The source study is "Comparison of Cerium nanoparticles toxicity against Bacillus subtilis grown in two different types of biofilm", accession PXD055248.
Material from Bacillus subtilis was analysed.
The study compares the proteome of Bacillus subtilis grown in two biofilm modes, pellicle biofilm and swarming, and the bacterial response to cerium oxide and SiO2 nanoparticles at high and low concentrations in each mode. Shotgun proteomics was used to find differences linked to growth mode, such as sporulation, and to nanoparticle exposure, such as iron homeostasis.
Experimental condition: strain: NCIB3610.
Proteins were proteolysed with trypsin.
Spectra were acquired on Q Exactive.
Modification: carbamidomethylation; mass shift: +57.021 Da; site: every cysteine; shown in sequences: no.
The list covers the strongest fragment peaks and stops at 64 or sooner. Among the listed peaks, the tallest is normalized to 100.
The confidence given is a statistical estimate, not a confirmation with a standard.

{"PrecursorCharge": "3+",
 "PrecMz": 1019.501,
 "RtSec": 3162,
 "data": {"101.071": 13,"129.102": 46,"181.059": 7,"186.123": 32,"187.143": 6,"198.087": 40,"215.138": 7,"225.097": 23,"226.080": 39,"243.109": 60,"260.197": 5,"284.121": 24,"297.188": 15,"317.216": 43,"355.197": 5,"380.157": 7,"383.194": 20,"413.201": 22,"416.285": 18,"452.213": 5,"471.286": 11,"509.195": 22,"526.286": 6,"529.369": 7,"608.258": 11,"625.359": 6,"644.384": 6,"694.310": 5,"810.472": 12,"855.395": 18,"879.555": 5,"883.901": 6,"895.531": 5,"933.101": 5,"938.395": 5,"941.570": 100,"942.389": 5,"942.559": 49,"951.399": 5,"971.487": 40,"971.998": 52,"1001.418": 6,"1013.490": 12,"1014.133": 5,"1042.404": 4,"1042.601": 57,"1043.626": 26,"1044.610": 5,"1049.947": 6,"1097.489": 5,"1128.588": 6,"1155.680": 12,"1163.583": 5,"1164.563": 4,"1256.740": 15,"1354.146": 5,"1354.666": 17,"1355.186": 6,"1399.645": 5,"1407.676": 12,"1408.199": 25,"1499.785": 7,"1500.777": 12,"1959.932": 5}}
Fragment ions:
m/z 260.197: y2
m/z 317.216: y3
m/z 416.285: y4
m/z 529.369: y5
m/z 941.570: y9
m/z 471.286: y9^2+
m/z 1042.601: y10
m/z 1155.680: y11
m/z 1256.740: y12
m/z 1407.676: y26^2+
m/z 243.109: b2
m/z 951.399: b17^2+
m/z 225.097: b2-H2O
m/z 226.080: b2-NH3
m/z 380.157: b4-NH3
m/z 509.195: b5-NH3
m/z 608.258: b6-NH3
m/z 942.389: b17-H2O^2+
m/z 1049.947: b19-NH3^2+
m/z 101.071: a1
m/z 1013.490: precursor-H2O^3+
m/z 186.123: internal GK
m/z 187.143: internal TL-CO
m/z 215.138: internal TL
m/z 284.121: internal PGE
m/z 297.188: internal PAK
m/z 383.194: internal PGEV
m/z 413.201: internal PSLD
m/z 526.286: internal PSLDL
Match: QNPGEVCPAKW[+31.9898]EEGGETLTPSLDLVGKI (long shot, 35%); other (likely, 65%)
Precursor neutral mass: 3055.481 Da